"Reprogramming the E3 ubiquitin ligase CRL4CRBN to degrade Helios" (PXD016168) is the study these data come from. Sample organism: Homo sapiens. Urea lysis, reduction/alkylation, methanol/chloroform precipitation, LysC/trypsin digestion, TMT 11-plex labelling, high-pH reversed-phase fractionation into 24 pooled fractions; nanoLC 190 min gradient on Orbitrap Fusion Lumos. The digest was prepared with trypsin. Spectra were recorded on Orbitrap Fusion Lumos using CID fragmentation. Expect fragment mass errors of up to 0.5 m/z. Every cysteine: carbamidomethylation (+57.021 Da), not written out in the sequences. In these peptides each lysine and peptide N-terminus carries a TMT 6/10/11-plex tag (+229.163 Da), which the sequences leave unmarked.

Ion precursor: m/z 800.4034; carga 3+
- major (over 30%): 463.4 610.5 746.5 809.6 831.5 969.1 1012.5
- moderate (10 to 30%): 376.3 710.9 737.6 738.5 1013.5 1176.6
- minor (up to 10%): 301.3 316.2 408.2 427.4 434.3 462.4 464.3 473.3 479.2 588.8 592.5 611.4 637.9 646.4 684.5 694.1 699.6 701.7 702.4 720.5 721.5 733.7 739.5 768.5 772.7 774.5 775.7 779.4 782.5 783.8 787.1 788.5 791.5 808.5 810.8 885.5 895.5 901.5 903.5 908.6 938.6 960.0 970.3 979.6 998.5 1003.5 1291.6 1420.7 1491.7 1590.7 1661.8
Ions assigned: y1 at 376.3; y2 at 463.4; y3 at 610.5; y4 at 738.5; y5 at 809.6; y6 at 908.6; y7 at 979.6; y10++ at 694.1; b1 at 301.3; b4 at 684.5; b6 at 885.5; b8 at 1176.6; b8++ at 588.8; b9 at 1291.6; b9++ at 646.4; b10 at 1420.7; b10++ at 710.9; b11 at 1491.7; b11++ at 746.5; b12 at 1590.7; b13 at 1661.8; b13++ at 831.5; b14++ at 895.5; b16++ at 1012.5; y3-H2O at 592.5; y4-H2O at 720.5; y4-NH3 at 721.5; y5-H2O at 791.5; b11-H2O++ at 737.6; b12-H2O++ at 787.1; b16-H2O++ at 1003.5; y3 isotope at 611.4; y4 isotope at 739.5; y5 isotope at 810.8
Candidate: AYGYNSQYDEAVAQFSK
P(correct): 99%
Elemental formula: C103[13C]8H161N23[15N]2O34; Calculated mass: 2398.1847 Da; Cleavages seen: 13 of 16; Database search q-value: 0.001; Protein: Nuclear autoantigenic sperm protein (NASP, P49321); Species: Homo sapiens; Order taken from the database: Y2-Y4, N5-S6